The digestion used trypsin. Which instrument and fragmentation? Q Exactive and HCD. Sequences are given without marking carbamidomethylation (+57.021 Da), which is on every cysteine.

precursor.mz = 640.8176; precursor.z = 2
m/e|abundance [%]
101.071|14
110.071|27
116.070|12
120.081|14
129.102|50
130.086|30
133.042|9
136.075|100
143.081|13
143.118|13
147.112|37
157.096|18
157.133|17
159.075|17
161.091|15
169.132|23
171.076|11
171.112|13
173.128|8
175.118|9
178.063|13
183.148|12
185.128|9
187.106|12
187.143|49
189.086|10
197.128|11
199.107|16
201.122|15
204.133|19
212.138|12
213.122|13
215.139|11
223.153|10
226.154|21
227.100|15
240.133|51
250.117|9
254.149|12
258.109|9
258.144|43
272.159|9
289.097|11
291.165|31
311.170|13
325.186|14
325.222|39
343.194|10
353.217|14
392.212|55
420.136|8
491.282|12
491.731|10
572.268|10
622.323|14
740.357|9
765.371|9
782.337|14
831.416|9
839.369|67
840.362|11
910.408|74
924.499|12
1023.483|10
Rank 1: VGTIAGCMVTSGK
Certainty: confident
Formula: C52H93N15O18S2
Error: -4.5 ppm
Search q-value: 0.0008
Neutral mass: 1279.621 Da
Stretches of unproven order: V1-G2, G6-C7
Labelled peaks: 129.102 [a(2)], 130.086 [y(1)-NH3], 133.042 [imm C(cam)], 147.112 [y(1)], 157.096 [b(2)], 157.133 [IA-CO internal], 159.075 [GT internal], 161.091 [TS-CO internal], 171.076 [TS-H2O internal], 173.128 [VT-CO internal], 185.128 [IA internal], 187.106 [y(2)-NH3], 187.143 [TI-CO internal], 189.086 [TS internal], 197.128 [TI-H2O internal], 201.122 [VT internal], 204.133 [y(2)], 215.139 [TI internal], 240.133 [b(3)-H2O], 254.149 [GTI-H2O internal], 258.144 [b(3)], 272.159 [GTI internal], 289.097 [AGC internal], 291.165 [y(3)], 343.194 [GTIA internal], 353.217 [b(4)-H2O], 392.212 [y(4)], 420.136 [AGCM internal], 491.282 [y(5)], 622.323 [y(6)], 839.369 [y(8)], 910.408 [y(9)], 1023.483 [y(10)]